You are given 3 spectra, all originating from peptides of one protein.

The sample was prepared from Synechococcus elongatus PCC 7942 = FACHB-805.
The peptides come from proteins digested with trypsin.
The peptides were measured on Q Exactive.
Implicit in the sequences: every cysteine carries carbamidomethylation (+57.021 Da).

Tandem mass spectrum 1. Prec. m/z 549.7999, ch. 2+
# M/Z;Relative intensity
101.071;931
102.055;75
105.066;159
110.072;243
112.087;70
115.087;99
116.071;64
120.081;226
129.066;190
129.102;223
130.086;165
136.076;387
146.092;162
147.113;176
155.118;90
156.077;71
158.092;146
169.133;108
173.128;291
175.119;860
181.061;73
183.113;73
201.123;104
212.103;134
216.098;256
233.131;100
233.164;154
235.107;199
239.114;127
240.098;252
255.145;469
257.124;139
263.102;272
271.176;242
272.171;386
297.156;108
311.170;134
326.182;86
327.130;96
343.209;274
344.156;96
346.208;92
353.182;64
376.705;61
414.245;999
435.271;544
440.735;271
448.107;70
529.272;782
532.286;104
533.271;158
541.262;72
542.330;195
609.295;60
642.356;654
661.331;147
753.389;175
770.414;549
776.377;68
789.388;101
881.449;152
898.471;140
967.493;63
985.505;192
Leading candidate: LSQQLDAAPR (confidence 0.99)
Fragment assignments:
mz,ion
101.071,imm Q
112.087,imm R-17
158.092,y_1-17
173.128,a_2
175.119,y_1
183.113,b_2-18
201.123,b_2
216.098,internal-SQ
255.145,y_2-17
257.124,internal-QQ
272.171,y_2
311.170,b_3-18
326.182,y_3-17
343.209,y_3
344.156,internal-SQQ
376.705,y_7-18(2+)
414.245,y_4
440.735,y_8-18(2+)
529.272,y_5
642.356,y_6
753.389,y_7-17
770.414,y_7
881.449,y_8-17
898.471,y_8
967.493,y_9-18
985.505,y_9

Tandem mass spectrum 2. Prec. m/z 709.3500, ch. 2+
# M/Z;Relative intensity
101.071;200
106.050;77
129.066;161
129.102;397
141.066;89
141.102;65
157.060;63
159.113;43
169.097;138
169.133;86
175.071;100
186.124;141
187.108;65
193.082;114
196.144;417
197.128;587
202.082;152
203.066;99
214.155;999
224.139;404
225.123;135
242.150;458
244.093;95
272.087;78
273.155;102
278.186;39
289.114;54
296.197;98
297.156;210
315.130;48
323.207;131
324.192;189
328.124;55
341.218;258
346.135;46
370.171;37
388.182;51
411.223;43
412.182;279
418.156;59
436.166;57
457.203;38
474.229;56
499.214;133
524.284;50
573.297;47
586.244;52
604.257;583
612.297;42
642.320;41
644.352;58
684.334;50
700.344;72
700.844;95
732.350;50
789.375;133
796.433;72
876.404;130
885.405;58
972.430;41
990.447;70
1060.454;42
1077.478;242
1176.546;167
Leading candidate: QLVSNSGKPAQDSS (confidence 0.99)
Fragment assignments:
mz,ion
101.071,a_1
106.050,y_1
141.102,internal-PA-28
159.113,internal-VS-28
169.097,internal-PA
175.071,y_2-18
186.124,internal-GK
187.108,internal-VS
193.082,y_2
202.082,internal-SN
203.066,internal-DS
214.155,a_2
224.139,b_2-18
225.123,b_2-17
242.150,b_2
244.093,internal-QD
273.155,internal-SGK
289.114,internal-SNS
297.156,internal-PAQ
315.130,internal-AQD
323.207,b_3-18
324.192,b_3-17
341.218,b_3
346.135,internal-SNSG
388.182,internal-VSNS
411.223,b_4-17
412.182,internal-PAQD
418.156,y_4-18
436.166,y_4
499.214,internal-PAQDS
524.284,b_5-18
586.244,y_6-18
604.257,y_6
612.297,b_6-17
700.344,p-18(2+)
700.844,p-18(2+) 13C
732.350,y_7
789.375,y_8
796.433,b_8-18
876.404,y_9
972.430,y_10-18
990.447,y_10
1060.454,y_11-17
1077.478,y_11
1176.546,y_12

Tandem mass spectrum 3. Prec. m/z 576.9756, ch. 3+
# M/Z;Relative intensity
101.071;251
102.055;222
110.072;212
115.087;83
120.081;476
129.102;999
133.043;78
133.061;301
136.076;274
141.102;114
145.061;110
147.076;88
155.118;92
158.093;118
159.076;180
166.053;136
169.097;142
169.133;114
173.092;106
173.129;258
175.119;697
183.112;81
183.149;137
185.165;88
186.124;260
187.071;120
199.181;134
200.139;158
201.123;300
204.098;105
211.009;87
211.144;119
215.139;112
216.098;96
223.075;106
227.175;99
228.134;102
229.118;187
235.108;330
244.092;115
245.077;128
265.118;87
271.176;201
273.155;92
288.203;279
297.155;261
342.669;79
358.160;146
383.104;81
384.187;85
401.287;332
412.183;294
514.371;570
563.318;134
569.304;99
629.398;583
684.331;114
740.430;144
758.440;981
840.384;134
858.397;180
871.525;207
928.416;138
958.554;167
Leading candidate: SGKPAQDSSIEDLILR (confidence 0.99)
Fragment assignments:
mz,ion
101.071,imm Q
102.055,imm E
145.061,b_2
158.093,y_1-17
175.119,y_1
271.176,y_2-17
273.155,b_3
288.203,y_2
297.155,internal-PAQ
342.669,b_7(2+)
358.160,internal-IED
401.287,y_3
412.183,internal-PAQD
514.371,y_4
569.304,b_6
629.398,y_5
684.331,b_7
740.430,y_6-18
758.440,y_6
840.384,b_9-18
858.397,b_9
871.525,y_7
958.554,y_8

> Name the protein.
NADPH-dependent FMN reductase-like domain-containing protein (Synpcc7942_1375, Q31NG4).

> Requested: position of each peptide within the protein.
LSQQLDAAPR (63-72), QLVSNSGKPAQDSS (143-156), SGKPAQDSSIEDLILR (148-163).

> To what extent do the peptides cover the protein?
Covered: 31 of 173 residues = 18%.